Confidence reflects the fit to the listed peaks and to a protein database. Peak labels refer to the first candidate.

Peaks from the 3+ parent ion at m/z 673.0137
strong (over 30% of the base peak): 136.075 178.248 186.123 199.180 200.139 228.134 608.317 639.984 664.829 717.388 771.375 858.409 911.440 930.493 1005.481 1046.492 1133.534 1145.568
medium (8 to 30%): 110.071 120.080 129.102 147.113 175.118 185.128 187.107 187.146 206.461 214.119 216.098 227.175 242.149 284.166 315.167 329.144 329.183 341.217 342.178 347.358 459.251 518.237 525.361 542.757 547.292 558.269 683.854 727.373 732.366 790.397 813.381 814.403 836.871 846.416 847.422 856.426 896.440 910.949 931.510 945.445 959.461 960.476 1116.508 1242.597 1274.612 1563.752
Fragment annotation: [(110.071, "imm H"), (129.102, "y1-H2O"), (147.113, "y1"), (199.180, "a2"), (227.175, "b2"), (329.183, "int. NLT"), (341.217, "b3"), (727.373, "y6"), (814.403, "y7"), (945.445, "y8"), (1046.492, "y9"), (1145.568, "y10"), (1274.612, "y11")]
First choice: IINLTSTEVTMSNDTIHK
Confidence: firm
Monoisotopic mass: 2016.0198 Da | Mass error: -0.2 ppm | Bonds covered: 9 of 17 | Measured neutral mass: 2016.019 Da | Residues the ladder does not order: L4-T7, N13-H17

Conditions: Conditions of this sample: organism: Saccharomyces cerevisiae. Digestion protease: trypsin. Acquired with HCD fragmentation.